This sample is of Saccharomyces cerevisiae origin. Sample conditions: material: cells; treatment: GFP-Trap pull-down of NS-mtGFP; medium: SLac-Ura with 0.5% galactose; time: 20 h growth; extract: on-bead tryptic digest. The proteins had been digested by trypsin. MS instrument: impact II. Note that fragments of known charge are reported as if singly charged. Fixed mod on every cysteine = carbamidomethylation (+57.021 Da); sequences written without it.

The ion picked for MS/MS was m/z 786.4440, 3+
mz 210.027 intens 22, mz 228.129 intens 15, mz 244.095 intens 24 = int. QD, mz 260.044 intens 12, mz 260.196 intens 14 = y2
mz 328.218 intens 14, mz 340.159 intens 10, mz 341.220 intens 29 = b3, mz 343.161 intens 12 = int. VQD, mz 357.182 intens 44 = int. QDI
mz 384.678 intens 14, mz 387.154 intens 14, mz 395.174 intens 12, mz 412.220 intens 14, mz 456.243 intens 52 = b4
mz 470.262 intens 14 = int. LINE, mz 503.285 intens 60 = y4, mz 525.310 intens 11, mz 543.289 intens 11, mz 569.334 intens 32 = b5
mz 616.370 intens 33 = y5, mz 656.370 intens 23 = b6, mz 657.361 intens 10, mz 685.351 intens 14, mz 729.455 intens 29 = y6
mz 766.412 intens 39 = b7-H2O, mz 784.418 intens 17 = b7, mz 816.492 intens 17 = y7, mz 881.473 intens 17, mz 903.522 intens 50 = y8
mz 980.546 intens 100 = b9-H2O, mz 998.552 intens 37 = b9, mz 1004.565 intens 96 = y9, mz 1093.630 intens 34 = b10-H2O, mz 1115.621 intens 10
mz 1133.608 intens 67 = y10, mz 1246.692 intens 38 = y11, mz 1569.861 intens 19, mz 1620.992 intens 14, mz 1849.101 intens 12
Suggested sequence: IVQDISQLTLLETSSLINELK (99%)
Chemical formula: C104H181N25O36; Theoretical neutral mass: 2356.3101 Da; Error: +0.0 ppm; Explained intensity: 78%; Cleavages seen: 15 of 20; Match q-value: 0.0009; Protein: Large ribosomal subunit protein bL12m (MNP1, P53163); Taxon: Saccharomyces cerevisiae; Neutral mass: 2356.310 Da; Residues whose order the peaks leave open: I1-Q3, L8-T9, N18-E19, L20-K21